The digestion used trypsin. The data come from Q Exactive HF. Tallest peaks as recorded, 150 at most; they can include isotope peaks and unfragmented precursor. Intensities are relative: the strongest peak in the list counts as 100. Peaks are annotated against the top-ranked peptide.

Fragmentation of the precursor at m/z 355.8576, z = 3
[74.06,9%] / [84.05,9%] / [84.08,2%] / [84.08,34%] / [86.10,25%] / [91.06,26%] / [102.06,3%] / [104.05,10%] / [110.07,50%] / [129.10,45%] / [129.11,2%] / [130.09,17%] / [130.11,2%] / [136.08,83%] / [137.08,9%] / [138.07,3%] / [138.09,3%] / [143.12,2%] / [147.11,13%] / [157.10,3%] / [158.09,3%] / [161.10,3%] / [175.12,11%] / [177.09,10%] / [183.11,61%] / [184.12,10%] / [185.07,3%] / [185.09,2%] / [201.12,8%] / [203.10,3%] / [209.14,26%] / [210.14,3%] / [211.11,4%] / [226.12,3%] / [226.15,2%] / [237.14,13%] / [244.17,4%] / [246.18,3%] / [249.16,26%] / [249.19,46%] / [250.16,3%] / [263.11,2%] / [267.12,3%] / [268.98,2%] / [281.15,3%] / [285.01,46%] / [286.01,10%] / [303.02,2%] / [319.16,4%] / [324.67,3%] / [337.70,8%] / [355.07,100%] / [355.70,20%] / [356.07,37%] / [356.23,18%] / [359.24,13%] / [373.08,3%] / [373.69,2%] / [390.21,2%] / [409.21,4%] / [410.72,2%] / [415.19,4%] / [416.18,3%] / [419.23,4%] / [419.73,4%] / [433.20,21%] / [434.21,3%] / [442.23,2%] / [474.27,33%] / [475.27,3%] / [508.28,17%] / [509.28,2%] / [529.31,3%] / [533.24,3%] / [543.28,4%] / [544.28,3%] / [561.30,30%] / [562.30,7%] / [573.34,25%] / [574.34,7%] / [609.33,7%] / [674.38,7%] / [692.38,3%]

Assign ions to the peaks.
147.11 y1, 74.06 y1 2+, 319.16 y3, 433.20 y4, 561.30 y5, 281.15 y5 2+, 674.38 y6, 337.70 y6 2+, 419.23 y7 2+, 129.10 y1-H2O, 130.09 y1-NH3, 415.19 y4-H2O, 416.18 y4-NH3, 543.28 y5-H2O, 544.28 y5-NH3, 410.72 y7-NH3 2+, 211.11 b2-H2O, 102.06 a1, 201.12 a2, 84.05 imm. E-H2O, 84.08 imm. K-NH3, 86.10 imm. L/I, 136.08 imm. Y, 130.11 y1-H2O 13C, 137.08 imm. Y 13C, 419.73 y7 2+ 13C, 434.21 y4 13C, 562.30 y5 13C

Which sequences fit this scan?
EVYIKNGDK
Match confidence: 99%